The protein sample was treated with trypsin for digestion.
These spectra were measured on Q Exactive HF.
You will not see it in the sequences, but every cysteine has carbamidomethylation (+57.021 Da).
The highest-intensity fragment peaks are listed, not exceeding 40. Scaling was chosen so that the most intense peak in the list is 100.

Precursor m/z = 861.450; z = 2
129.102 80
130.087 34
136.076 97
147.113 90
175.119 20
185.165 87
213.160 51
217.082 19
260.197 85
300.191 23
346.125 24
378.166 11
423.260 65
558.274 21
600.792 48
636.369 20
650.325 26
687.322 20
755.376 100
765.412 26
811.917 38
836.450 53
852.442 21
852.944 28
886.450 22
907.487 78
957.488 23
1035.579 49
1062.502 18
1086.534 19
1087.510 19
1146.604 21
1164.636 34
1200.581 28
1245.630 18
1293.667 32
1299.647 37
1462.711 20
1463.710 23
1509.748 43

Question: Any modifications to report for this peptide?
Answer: None to report.

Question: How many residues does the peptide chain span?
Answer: 15 residues.

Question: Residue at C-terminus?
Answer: That is lysine (K).

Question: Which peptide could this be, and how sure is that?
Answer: VLSEEEKAAENVYIK (99%)

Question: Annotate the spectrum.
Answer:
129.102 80 y1-H2O
130.087 34 y1-NH3
136.076 97 Y immonium
147.113 90 y1
175.119 20 none
185.165 87 a2
213.160 51 b2
217.082 19 SE internal
260.197 85 y2
300.191 23 b3
346.125 24 SEE internal
378.166 11 none
423.260 65 y3
558.274 21 b5
600.792 48 b11++
636.369 20 y5
650.325 26 b12++
687.322 20 b6
755.376 100 y13++
765.412 26 y6
811.917 38 y14++
836.450 53 y7
852.442 21 precursor-H2O++
852.944 28 precursor-NH3++
886.450 22 b8
907.487 78 y8
957.488 23 b9
1035.579 49 y9
1062.502 18 none
1086.534 19 b10
1087.510 19 none
1146.604 21 y10-H2O
1164.636 34 y10
1200.581 28 b11
1245.630 18 none
1293.667 32 y11
1299.647 37 b12
1462.711 20 b13
1463.710 23 b13 13C
1509.748 43 y13

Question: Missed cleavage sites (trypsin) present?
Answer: 1: after K7.

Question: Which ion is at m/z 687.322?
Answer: You are looking at b6 at m/z 687.322, which corresponds to the first 6 residues (VLSEEE), charge 1+.